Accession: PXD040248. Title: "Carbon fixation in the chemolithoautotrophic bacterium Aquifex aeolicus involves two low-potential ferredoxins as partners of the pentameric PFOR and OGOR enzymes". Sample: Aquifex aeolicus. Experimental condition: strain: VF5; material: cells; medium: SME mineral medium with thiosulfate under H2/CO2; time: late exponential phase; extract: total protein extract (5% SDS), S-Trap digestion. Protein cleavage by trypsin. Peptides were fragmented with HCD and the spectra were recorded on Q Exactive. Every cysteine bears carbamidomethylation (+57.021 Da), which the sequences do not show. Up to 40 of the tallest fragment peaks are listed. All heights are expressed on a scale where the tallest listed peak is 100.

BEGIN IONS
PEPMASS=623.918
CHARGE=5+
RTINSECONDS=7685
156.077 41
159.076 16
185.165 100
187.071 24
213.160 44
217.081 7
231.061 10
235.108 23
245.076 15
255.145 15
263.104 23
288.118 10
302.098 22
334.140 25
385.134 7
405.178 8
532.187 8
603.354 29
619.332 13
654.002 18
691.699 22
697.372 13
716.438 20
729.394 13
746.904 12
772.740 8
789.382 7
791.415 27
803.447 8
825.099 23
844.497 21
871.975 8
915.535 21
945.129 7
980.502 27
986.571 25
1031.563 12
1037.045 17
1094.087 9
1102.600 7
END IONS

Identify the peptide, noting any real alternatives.
IVADDETGEILGCHIVGPHAGELIHQVVH
Posterior probability: 99%
Alternative assignments: none

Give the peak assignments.
a2 (185.165); b2 (213.160); y1 (156.077); y18 2+ (980.502); y22 3+ (791.415); int. AD (187.071); y23 3+ (825.099); y19 3+ (691.699); int. ADD (302.098); y18 3+ (654.002); y19 2+ (1037.045); int. TG (159.076); y2 (255.145); int. DE (245.076); y13 2+ (697.372); y5 (619.332); y20 3+ (729.394); y9 (1031.563); y14 2+ (746.904); int. ETG (288.118); int. DD (231.061); y15 2+ (803.447); y16 2+ (871.975); y10 (1102.600); int. DE-CO (217.081)